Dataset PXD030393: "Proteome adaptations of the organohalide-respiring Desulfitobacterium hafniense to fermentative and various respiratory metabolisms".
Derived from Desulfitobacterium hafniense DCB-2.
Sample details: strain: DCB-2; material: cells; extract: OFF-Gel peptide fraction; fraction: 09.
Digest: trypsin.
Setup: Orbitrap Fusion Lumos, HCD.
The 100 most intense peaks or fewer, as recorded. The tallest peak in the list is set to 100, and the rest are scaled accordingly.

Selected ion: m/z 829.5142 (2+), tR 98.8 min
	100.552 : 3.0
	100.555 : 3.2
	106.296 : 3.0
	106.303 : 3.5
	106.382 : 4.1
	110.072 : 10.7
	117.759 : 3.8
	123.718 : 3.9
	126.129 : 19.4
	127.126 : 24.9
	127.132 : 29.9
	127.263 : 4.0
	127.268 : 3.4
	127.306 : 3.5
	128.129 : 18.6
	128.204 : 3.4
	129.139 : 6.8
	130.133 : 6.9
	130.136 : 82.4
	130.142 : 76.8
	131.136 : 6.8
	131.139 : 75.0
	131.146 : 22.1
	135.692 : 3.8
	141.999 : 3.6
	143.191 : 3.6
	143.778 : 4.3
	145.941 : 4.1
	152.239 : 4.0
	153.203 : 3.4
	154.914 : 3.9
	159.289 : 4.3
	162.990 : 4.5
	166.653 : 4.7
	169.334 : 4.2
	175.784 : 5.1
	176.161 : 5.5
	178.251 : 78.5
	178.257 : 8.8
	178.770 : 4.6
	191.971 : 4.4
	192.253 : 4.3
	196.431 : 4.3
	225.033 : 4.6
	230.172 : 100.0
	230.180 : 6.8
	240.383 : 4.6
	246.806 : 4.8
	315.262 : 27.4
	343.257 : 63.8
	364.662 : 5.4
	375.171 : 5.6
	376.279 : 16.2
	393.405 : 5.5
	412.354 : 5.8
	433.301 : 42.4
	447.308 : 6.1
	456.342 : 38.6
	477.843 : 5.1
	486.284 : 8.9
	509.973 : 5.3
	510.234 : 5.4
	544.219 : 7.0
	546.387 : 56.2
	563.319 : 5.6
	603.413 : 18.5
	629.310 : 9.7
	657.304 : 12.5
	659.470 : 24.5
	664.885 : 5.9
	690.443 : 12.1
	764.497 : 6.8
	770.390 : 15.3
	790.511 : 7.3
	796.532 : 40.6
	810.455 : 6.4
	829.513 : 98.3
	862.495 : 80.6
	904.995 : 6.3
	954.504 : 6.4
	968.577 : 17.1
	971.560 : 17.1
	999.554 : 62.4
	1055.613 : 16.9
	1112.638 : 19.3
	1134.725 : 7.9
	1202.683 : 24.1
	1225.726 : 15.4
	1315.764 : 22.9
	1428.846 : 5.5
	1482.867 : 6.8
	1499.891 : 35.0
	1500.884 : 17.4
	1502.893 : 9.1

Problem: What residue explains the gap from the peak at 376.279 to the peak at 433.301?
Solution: The spacing comes out at 57.022. That corresponds to glycine (G), residue mass 57.021.

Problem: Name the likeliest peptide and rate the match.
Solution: (+229.16)-ILFSGDHILGK(+229.16), secure, 99%

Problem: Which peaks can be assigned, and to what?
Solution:
376.28  y1 +K(+229.16)
433.30  y2 +G
546.39  y3 +L
659.47  y4 +I
796.53  y5 +H
968.58  y7 +GD
1055.61  y8 +S
1202.68  y9 +F
1315.76  y10 +L
343.26  b1 +(+229.16)-I
456.34  b2 +L
603.41  b3 +F
690.44  b4 +S
862.50  b6 +GD
999.55  b7 +H
1112.64  b8 +I
1225.73  b9 +L
315.26  a1
971.56  a7
829.51  precursor++
110.07  immonium H
230.17  cleaved tag
126.13  reporter ion
127.13  reporter ion
127.13  reporter ion
128.13  reporter ion
129.14  reporter ion
130.13  reporter ion
130.14  reporter ion
130.14  reporter ion
131.14  reporter ion
131.14  reporter ion
131.15  reporter ion

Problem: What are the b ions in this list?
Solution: b1, b2, b3, b4, b6, b7, b8 and b9.